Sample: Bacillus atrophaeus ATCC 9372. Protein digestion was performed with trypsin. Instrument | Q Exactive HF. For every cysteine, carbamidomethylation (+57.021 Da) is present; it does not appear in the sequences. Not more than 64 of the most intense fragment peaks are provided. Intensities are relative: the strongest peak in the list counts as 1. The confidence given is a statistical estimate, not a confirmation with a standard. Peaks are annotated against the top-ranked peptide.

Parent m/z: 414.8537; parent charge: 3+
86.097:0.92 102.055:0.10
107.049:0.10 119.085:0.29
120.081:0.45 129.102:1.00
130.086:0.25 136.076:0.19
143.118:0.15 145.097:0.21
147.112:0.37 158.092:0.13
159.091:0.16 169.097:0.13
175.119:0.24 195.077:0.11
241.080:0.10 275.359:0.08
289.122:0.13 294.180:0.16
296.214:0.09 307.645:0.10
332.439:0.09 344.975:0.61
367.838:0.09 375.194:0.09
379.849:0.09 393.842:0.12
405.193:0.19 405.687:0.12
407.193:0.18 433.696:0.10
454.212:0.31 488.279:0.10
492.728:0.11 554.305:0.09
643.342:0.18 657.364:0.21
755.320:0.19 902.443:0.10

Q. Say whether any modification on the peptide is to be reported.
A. No, none to report.

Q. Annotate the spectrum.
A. y1 = 147.112 | y2 = 294.180 | y3 = 454.212 | y5 = 755.320 | y7²⁺ = 492.728 | y1-H2O = 129.102 | y1-NH3 = 130.086 | y6-NH3²⁺ = 433.696 | b2-H2O = 241.080 | a1 = 102.055 | imm(F) = 120.081 | imm(W) = 159.091

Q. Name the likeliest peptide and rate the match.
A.
  EETKDWCFK (confident)